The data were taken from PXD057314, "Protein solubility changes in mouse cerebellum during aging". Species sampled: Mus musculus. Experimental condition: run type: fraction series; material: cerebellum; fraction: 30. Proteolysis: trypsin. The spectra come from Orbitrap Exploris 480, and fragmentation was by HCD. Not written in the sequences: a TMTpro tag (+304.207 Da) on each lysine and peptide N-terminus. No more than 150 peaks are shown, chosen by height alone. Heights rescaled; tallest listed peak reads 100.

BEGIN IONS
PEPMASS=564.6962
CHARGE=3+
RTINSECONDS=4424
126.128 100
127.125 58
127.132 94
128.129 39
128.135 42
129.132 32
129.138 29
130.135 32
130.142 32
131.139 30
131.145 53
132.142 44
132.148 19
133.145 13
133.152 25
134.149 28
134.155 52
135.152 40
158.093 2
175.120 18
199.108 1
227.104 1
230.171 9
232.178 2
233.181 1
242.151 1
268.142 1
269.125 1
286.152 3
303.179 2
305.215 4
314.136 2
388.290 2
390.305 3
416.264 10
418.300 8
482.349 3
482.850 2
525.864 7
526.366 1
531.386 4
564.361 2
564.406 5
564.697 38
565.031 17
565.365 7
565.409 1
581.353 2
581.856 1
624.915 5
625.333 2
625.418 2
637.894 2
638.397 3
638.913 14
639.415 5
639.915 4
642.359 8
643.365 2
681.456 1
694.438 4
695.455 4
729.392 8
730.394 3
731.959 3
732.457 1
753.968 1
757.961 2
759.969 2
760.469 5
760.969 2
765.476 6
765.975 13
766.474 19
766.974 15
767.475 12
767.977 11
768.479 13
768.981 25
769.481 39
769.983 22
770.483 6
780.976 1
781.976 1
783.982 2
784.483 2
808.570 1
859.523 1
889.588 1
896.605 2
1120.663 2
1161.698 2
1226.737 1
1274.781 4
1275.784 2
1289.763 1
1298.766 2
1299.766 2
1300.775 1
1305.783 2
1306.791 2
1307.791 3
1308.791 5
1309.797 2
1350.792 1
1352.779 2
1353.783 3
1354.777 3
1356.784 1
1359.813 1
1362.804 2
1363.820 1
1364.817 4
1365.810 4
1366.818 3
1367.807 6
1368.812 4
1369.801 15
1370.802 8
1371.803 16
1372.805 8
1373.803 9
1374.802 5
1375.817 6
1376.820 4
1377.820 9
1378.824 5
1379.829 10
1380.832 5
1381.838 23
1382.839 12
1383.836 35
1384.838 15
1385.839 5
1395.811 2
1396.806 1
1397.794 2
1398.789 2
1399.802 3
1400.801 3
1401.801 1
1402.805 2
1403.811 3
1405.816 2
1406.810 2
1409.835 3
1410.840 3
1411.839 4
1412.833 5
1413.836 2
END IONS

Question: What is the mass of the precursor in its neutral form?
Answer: 1691.067 Da, from (m/z − 1.00728) × 3.

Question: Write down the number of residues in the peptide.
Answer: The peptide has 9 residues.

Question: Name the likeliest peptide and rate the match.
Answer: ILKSPEIQR [confident]

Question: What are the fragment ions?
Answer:
| m/z | ion |
|---|---|
| 126.128 | tag reporter |
| 127.125 | tag reporter |
| 127.132 | tag reporter |
| 128.129 | tag reporter |
| 128.135 | tag reporter |
| 129.132 | tag reporter |
| 129.138 | tag reporter |
| 130.135 | tag reporter |
| 130.142 | tag reporter |
| 131.139 | tag reporter |
| 131.145 | tag reporter |
| 132.142 | tag reporter |
| 132.148 | tag reporter |
| 133.145 | tag reporter |
| 133.152 | tag reporter |
| 134.149 | tag reporter |
| 134.155 | tag reporter |
| 135.152 | tag reporter |
| 158.093 | y1-NH3 |
| 175.120 | y1 |
| 286.152 | y2-NH3 |
| 303.179 | y2 |
| 305.215 | tag ion |
| 314.136 | internal-SPE |
| 390.305 | a1 |
| 416.264 | y3 |
| 418.300 | b1 |
| 482.349 | b3 2+ |
| 482.850 | b3 2+ isotope |
| 525.864 | b4 2+ |
| 526.366 | b4 2+ isotope |
| 531.386 | b2 |
| 564.697 | parent 3+ |
| 565.031 | parent 3+ isotope |
| 565.365 | parent 3+ 2nd isotope |
| 581.353 | y7 2+ |
| 581.856 | y7 2+ isotope |
| 625.333 | y5-NH3 |
| 637.894 | y8 2+ |
| 638.913 | b6 2+ |
| 639.415 | b6 2+ isotope |
| 639.915 | b6 2+ 2nd isotope |
| 642.359 | y5 |
| 643.365 | y5 isotope |
| 695.455 | b7 2+ |
| 729.392 | y6 |
| 730.394 | y6 isotope |
| 1161.698 | y7 |
| 1274.781 | y8 |
| 1275.784 | y8 isotope |

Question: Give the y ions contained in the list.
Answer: y1, y2, y3, y5, y6, y7 and y8.

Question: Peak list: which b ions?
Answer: b1, b2, b3, b4, b6 and b7.

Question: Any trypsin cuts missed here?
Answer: 1 (after K3).

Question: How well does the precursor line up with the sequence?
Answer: Error +4.5 ppm vs. calculated m/z 564.6936.